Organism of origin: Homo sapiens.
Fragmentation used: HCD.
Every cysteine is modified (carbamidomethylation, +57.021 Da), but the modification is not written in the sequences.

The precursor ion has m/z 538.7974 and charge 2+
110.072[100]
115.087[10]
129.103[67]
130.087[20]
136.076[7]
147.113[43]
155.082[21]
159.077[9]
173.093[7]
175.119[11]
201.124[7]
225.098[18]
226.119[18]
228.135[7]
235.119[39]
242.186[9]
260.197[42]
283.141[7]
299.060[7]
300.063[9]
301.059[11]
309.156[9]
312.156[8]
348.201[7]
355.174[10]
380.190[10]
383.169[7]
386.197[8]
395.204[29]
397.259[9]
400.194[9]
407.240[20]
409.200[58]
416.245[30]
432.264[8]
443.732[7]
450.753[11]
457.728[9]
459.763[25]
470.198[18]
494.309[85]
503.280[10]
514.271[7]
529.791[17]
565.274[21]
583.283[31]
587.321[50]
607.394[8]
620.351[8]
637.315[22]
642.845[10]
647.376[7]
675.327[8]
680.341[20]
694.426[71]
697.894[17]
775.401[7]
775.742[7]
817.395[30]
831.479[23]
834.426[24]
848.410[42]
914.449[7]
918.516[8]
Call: ASSHSLPHIK
Conf.: 99%
Close rivals: n/a
Calculated monoisotopic mass: 1075.5774 Da
Mass error: +2.6 ppm
Cleavages seen: 9 of 9
Taxon: Homo sapiens
Order not shown by the fragments: none
Matched peaks:
- y1+, 147.113
- y2+, 260.197
- y3+, 397.259
- y4+, 494.309
- y5+, 607.394
- y6+, 694.426
- y7+, 831.479
- y7++, 416.245
- y8+, 918.516
- y8++, 459.763
- y9++, 503.280
- b2+, 159.077
- b4+, 383.169
- b5+, 470.198
- b6+, 583.283
- b7+, 680.341
- b8+, 817.395
- b8++, 409.200
- y1-H2O+, 129.103
- y1-NH3+, 130.087
- y2-H2O+, 242.186
- y7-H2O++, 407.240
- y8-H2O++, 450.753
- b6-H2O+, 565.274
- b6-H2O++, 283.141
- b8-H2O++, 400.194
- a4+, 355.174
- precursor-H2O++, 529.791
- int. SL, 201.124
- int. SH, 225.098
- int. PH, 235.119
- int. LPH, 348.201
- imm(H), 110.072